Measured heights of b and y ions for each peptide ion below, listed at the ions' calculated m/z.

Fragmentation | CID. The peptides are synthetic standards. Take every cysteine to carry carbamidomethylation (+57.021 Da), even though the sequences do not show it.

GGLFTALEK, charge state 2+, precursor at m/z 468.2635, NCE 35
	mz[147.113] = 5 (y1)
	mz[228.134] = 31 (b3)
	mz[276.155] = 18 (y2)
	mz[354.700] = 8 (y6^2)
	mz[375.203] = 33 (b4)
	mz[389.239] = 16 (y3)
	mz[411.242] = 31 (y7^2)
	mz[439.753] = 10 (y8^2)
	mz[460.277] = 33 (y4)
	mz[476.250] = 7 (b5)
	mz[547.287] = 10 (b6)
	mz[561.324] = 80 (y5)
	mz[660.372] = 16 (b7)
	mz[708.393] = 100 (y6)
	mz[789.414] = 13 (b8)
	mz[821.477] = 5 (y7)

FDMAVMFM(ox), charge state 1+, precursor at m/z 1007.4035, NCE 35
	mz[313.122] = 9 (y2)
	mz[394.143] = 9 (b3)
	mz[444.162] = 53 (y3)
	mz[465.180] = 14 (b4)
	mz[543.231] = 25 (y4)
	mz[564.249] = 41 (b5)
	mz[614.268] = 15 (y5)
	mz[695.289] = 78 (b6)
	mz[745.308] = 21 (y6)
	mz[842.358] = 100 (b7)

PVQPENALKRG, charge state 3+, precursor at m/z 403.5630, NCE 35
	mz[197.128] = 17 (b2)
	mz[272.682] = 2 (y5^2)
	mz[325.187] = 19 (b3)
	mz[329.703] = 17 (y6^2)
	mz[360.235] = 7 (y3)
	mz[394.225] = 6 (y7^2)
	mz[442.751] = 100 (y8^2)
	mz[473.319] = 7 (y4)
	mz[489.274] = 6 (b9^2)
	mz[506.780] = 39 (y9^2)
	mz[544.357] = 2 (y5)
	mz[551.282] = 4 (b5)
	mz[556.315] = 37 (y10^2)
	mz[658.399] = 4 (y6)
	mz[665.325] = 2 (b6)
	mz[884.495] = 4 (y8)

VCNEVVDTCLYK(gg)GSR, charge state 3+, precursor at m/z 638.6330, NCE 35
	mz[260.106] = 20 (b2)
	mz[262.151] = 6 (y2)
	mz[319.172] = 27 (y3)
	mz[362.690] = 5 (y5^2)
	mz[374.149] = 3 (b3)
	mz[419.233] = 6 (y6^2)
	mz[499.248] = 9 (y7^2)
	mz[503.192] = 14 (b4)
	mz[549.772] = 25 (y8^2)
	mz[561.310] = 24 (y4)
	mz[602.260] = 18 (b5)
	mz[607.285] = 31 (y9^2)
	mz[656.819] = 34 (y10^2)
	mz[701.329] = 10 (b6)
	mz[706.354] = 27 (y11^2)
	mz[724.374] = 36 (y5)
	mz[770.875] = 29 (y12^2)
	mz[798.363] = 3 (b12^2)
	mz[816.356] = 7 (b7)
	mz[826.874] = 2 (b13^2)
	mz[827.896] = 100 (y13^2)
	mz[837.458] = 16 (y6)
	mz[907.912] = 17 (y14^2)
	mz[917.403] = 2 (b8)
	mz[997.488] = 7 (y7)
	mz[1077.434] = 4 (b9)
	mz[1098.536] = 5 (y8)
	mz[1190.518] = 3 (b10)
	mz[1213.563] = 6 (y9)
	mz[1312.631] = 5 (y10)

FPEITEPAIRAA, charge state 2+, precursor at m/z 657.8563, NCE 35
	mz[245.128] = 8 (b2)
	mz[299.687] = 2 (y6^2)
	mz[317.193] = 6 (y3)
	mz[374.171] = 18 (b3)
	mz[430.277] = 5 (y4)
	mz[487.255] = 17 (b4)
	mz[501.314] = 3 (y5)
	mz[535.796] = 2 (y10^2)
	mz[577.814] = 10 (b10^2)
	mz[584.322] = 33 (y11^2)
	mz[588.303] = 7 (b5)
	mz[598.367] = 100 (y6)
	mz[613.332] = 10 (b11^2)
	mz[717.345] = 23 (b6)
	mz[727.410] = 27 (y7)
	mz[828.457] = 91 (y8)
	mz[885.435] = 3 (b8)
	mz[941.541] = 29 (y9)
	mz[998.519] = 6 (b9)
	mz[1070.584] = 22 (y10)

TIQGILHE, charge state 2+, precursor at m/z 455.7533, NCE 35
	mz[215.139] = 44 (b2)
	mz[285.119] = 9 (y2)
	mz[343.198] = 25 (b3)
	mz[348.687] = 46 (y6^2)
	mz[382.227] = 9 (b7^2)
	mz[398.203] = 14 (y3)
	mz[400.219] = 9 (b4)
	mz[405.229] = 5 (y7^2)
	mz[511.287] = 4 (y4)
	mz[513.303] = 6 (b5)
	mz[568.309] = 43 (y5)
	mz[626.387] = 3 (b6)
	mz[696.367] = 100 (y6)
	mz[763.446] = 5 (b7)

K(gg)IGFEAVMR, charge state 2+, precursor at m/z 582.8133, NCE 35
	mz[175.119] = 1 (y1)
	mz[306.159] = 6 (y2)
	mz[356.229] = 22 (b2)
	mz[405.228] = 4 (y3)
	mz[413.251] = 3 (b3)
	mz[476.265] = 7 (y4)
	mz[560.319] = 9 (b4)
	mz[605.308] = 8 (y5)
	mz[689.362] = 4 (b5)
	mz[752.376] = 7 (y6)
	mz[760.399] = 2 (b6)
	mz[809.397] = 100 (y7)
	mz[859.467] = 5 (b7)
	mz[922.482] = 4 (y8)
	mz[990.508] = 3 (b8)

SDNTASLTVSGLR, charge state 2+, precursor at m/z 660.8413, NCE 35
	mz[288.203] = 2 (y2)
	mz[317.109] = 2 (b3)
	mz[345.224] = 30 (y3)
	mz[373.232] = 2 (y7^2)
	mz[418.157] = 11 (b4)
	mz[432.257] = 48 (y4)
	mz[489.194] = 25 (b5)
	mz[531.325] = 27 (y5)
	mz[559.812] = 13 (y11^2)
	mz[576.226] = 6 (b6)
	mz[617.325] = 4 (y12^2)
	mz[632.373] = 62 (y6)
	mz[689.310] = 10 (b7)
	mz[745.457] = 24 (y7)
	mz[790.358] = 9 (b8)
	mz[832.489] = 100 (y8)
	mz[889.426] = 10 (b9)
	mz[903.526] = 36 (y9)
	mz[976.458] = 19 (b10)
	mz[1004.573] = 9 (y10)
	mz[1033.480] = 1 (b11)
	mz[1118.616] = 2 (y11)
	mz[1146.564] = 5 (b12)

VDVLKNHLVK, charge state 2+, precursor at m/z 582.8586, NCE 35
	mz[215.103] = 6 (b2)
	mz[246.181] = 10 (y2)
	mz[278.179] = 3 (b5^2)
	mz[314.171] = 15 (b3)
	mz[359.265] = 8 (y3)
	mz[369.735] = 3 (y6^2)
	mz[403.730] = 1 (b7^2)
	mz[426.277] = 11 (y7^2)
	mz[427.255] = 6 (b4)
	mz[460.272] = 5 (b8^2)
	mz[475.811] = 100 (y8^2)
	mz[496.324] = 48 (y4)
	mz[509.806] = 10 (b9^2)
	mz[533.324] = 22 (y9^2)
	mz[555.350] = 19 (b5)
	mz[610.367] = 5 (y5)
	mz[669.393] = 14 (b6)
	mz[738.462] = 48 (y6)
	mz[806.452] = 9 (b7)
	mz[851.546] = 28 (y7)
	mz[919.536] = 19 (b8)
	mz[950.615] = 8 (y8)
	mz[1018.604] = 38 (b9)
	mz[1065.641] = 2 (y9)

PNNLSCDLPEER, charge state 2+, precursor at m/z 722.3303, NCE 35
	mz[212.103] = 6 (b2)
	mz[304.162] = 16 (y2)
	mz[326.146] = 21 (b3)
	mz[379.688] = 2 (y6^2)
	mz[433.204] = 7 (y3)
	mz[439.230] = 20 (b4)
	mz[459.703] = 3 (y7^2)
	mz[503.219] = 5 (y8^2)
	mz[526.262] = 9 (b5)
	mz[530.257] = 100 (y4)
	mz[559.761] = 10 (y9^2)
	mz[643.341] = 69 (y5)
	mz[673.804] = 20 (y11^2)
	mz[686.293] = 80 (b6)
	mz[758.368] = 33 (y6)
	mz[801.320] = 41 (b7)
	mz[914.404] = 19 (b8)
	mz[918.399] = 30 (y7)
	mz[1005.431] = 92 (y8)
	mz[1011.456] = 4 (b9)
	mz[1118.515] = 14 (y9)
	mz[1140.499] = 7 (b10)
	mz[1232.558] = 21 (y10)
	mz[1269.542] = 5 (b11)
	mz[1346.600] = 2 (y11)

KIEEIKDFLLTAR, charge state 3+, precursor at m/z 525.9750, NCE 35
	mz[175.119] = 3 (y1)
	mz[242.186] = 4 (b2)
	mz[246.156] = 3 (y2)
	mz[347.204] = 30 (y3)
	mz[360.724] = 1 (y6^2)
	mz[371.229] = 4 (b3)
	mz[428.742] = 13 (b7^2)
	mz[460.288] = 73 (y4)
	mz[482.285] = 14 (y8^2)
	mz[500.271] = 12 (b4)
	mz[502.277] = 13 (b8^2)
	mz[538.827] = 30 (y9^2)
	mz[558.819] = 7 (b9^2)
	mz[573.372] = 33 (y5)
	mz[603.348] = 9 (y10^2)
	mz[613.356] = 26 (b5)
	mz[615.361] = 8 (b10^2)
	mz[667.869] = 65 (y11^2)
	mz[701.403] = 1 (b12^2)
	mz[720.440] = 22 (y6)
	mz[724.411] = 100 (y12^2)
	mz[741.451] = 10 (b6)
	mz[835.467] = 29 (y7)
	mz[856.477] = 3 (b7)
	mz[963.562] = 3 (y8)
	mz[1003.546] = 1 (b8)